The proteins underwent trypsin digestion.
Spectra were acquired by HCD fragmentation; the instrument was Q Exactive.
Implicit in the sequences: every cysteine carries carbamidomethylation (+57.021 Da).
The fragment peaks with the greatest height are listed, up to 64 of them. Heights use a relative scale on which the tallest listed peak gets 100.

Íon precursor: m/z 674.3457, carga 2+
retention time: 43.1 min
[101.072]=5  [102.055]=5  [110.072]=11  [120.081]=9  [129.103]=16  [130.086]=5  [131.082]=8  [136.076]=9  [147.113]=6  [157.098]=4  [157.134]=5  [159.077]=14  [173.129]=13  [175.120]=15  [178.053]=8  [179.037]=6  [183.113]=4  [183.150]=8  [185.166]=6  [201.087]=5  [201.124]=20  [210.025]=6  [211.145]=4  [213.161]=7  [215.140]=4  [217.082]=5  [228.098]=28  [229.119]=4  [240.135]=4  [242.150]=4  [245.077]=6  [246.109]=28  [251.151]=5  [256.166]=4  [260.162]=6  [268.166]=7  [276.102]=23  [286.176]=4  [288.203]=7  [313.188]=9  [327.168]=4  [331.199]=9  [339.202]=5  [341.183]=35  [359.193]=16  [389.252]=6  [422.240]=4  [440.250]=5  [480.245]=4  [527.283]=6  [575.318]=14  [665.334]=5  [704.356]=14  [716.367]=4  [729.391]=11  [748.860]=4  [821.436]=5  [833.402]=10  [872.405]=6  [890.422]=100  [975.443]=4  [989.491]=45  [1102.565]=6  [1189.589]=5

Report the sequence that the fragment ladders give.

The precursor ion (m/z 674.3457, charge 2+) has a neutral mass of 1346.677 Da.

Take water plus a proton (19.018) as the start and read the y series from the C-terminus:
y1 175.120: +156.102 = R
y2 288.203: +113.083 = L/I
y3 389.252: +101.049 = T
y? 575.318: +186.066 = a gap (could be W, or A + D, or E + G, in either order)
y? 704.356: +129.038 = E
y? 833.402: +129.046 = E
y? 890.422: +57.020 = G
y? 989.491: +99.069 = V
y? 1102.565: +113.074 = L/I
Whole peptide (MH+) minus the last y ion: 245.12 = an unread stretch

b series, N-terminal end first, starting from the mass of a proton (1.007):
b2 159.077: +158.070 = a gap (could be A + S, or G + T, in either order)
b3 246.109: +87.032 = S
b4 359.193: +113.084 = L/I

Reading, N- to C-terminus: {158.070}SLVGEE{186.066}TLR (unresolved stretches are given as masses). L stands for leucine or isoleucine, which have the same mass.

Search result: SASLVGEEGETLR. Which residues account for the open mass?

158.070 Da is SA, whose residues add up to 158.069.
186.066 Da is GE, whose residues add up to 186.064.
Its calculated mass is 1346.668 Da, and the precursor gives 1346.677.

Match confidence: 0.99
Matched peaks:
immonium E	102.055
internal VG-CO	129.103
a2	131.082
internal VG	157.098
b2	159.077
internal SL-CO	173.129
y1	175.120
internal SL-H2O	183.113
internal LV-CO	185.166
internal SL	201.124
internal LV	213.161
internal TL	215.140
b3-H2O	228.098
b3	246.109
y2	288.203
a4	331.199
b4-H2O	341.183
b4	359.193
y3	389.252
b5-H2O	440.250
y5	575.318
p-H2O 2+	665.334
y6	704.356
y7	833.402
y8-H2O	872.405
y8	890.422
y9	989.491
y10	1102.565